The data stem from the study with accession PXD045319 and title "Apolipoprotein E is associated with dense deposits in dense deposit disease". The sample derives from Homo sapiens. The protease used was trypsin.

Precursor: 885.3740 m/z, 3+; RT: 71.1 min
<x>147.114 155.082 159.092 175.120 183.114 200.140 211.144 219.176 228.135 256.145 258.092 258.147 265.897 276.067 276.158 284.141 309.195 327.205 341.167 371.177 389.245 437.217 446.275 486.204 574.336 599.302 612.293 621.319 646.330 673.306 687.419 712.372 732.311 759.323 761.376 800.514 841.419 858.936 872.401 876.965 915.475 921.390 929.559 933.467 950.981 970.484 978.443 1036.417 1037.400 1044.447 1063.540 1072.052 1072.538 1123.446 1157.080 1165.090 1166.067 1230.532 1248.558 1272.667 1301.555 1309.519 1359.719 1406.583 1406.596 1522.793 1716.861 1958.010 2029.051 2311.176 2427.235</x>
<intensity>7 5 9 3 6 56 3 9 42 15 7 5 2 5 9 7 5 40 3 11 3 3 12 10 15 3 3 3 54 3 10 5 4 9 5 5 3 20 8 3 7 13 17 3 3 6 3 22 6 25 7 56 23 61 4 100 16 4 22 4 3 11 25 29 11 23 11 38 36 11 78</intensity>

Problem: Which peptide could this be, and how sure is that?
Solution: C(+57.02)PIN(+0.98)C(+57.02)LLGDFGPWSDC(+57.02)DPC(+57.02)IEK (confidence 99%)

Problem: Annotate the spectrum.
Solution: y1 147.114; y2 276.158; y3 389.245; y5 646.330; y7 921.390; y8 1036.417; y9 1123.446; y10 1309.519; y11 1406.583; y12^2 732.311; b2 258.092; b3 371.177; b4 486.204; b6 759.323; b7 872.401; b9 1044.447; b11 1248.558; y2-H2O 258.147; b11-H2O 1230.532; GPW internal 341.167; PIN(+0.98)C(+57.02)LL internal 712.372; Imm-W 159.092

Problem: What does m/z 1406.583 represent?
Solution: m/z 1406.583 is labelled y11, which refers to the last 11 residues (PWSDCDPCIEK), charge 1+.

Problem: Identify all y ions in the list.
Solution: y1, y2, y3, y5, y7, y8, y9, y10, y11 and y12.

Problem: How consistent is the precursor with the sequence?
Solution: By calculation the m/z is 885.3725, which means an error of +1.7 ppm.